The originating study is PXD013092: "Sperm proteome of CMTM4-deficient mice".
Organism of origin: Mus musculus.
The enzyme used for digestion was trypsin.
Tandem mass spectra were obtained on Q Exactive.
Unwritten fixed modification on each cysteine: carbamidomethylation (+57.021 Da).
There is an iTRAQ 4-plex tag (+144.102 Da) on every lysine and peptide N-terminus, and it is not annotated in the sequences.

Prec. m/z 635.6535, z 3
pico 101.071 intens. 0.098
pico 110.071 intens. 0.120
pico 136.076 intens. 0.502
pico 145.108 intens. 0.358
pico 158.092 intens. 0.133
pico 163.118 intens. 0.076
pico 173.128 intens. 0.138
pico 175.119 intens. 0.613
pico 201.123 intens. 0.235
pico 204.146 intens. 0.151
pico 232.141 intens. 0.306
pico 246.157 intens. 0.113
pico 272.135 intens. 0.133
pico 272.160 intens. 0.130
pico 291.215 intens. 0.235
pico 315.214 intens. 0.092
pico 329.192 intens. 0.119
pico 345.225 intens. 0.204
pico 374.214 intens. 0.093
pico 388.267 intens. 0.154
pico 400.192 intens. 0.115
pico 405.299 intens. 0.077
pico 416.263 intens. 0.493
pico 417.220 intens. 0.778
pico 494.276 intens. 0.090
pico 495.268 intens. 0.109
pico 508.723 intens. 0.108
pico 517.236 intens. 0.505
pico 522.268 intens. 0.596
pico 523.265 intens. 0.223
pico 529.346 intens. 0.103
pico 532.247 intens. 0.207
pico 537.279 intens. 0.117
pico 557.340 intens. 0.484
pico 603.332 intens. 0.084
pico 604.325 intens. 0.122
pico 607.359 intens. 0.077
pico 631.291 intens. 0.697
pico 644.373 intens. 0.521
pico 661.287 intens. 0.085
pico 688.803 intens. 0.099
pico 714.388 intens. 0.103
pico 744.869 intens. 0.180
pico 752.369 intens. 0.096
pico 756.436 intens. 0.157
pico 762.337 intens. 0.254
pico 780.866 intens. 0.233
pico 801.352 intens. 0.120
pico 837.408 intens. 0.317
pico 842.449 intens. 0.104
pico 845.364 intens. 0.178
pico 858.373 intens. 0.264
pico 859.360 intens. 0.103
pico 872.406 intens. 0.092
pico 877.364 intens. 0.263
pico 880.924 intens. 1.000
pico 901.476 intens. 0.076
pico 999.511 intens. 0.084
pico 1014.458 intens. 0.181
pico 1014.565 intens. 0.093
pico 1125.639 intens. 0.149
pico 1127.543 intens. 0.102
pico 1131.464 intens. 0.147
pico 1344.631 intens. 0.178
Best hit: SLALDIDRDTEDQNR (0.99)
Chemical formula: C74[13C]3H129N24[15N]O31
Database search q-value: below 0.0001
Measured neutral mass: 1903.939 Da
Order not shown by the fragments: I6-D7, Q13-N14
Peaks accounted for: 101.07 immonium Q, 145.11 whole tag, 158.09 y1-NH3+, 175.12 y1+, 204.15 a1+, 232.14 b1+, 272.14 y2-NH3+, 345.23 b2+, 388.27 a3+, 400.19 y3-NH3+, 416.26 b3+, 417.22 y3+, 508.72 y8-NH3++, 517.24 y8++, 529.35 b4+, 532.25 y4+, 631.29 y10++, 644.37 b5+, 661.29 y5+, 688.80 y11++, 744.87 b12++, 762.34 y6+, 780.87 y13++, 837.41 y14++, 859.36 y7-H2O+, 877.36 y7+, 1131.46 y9-NH3+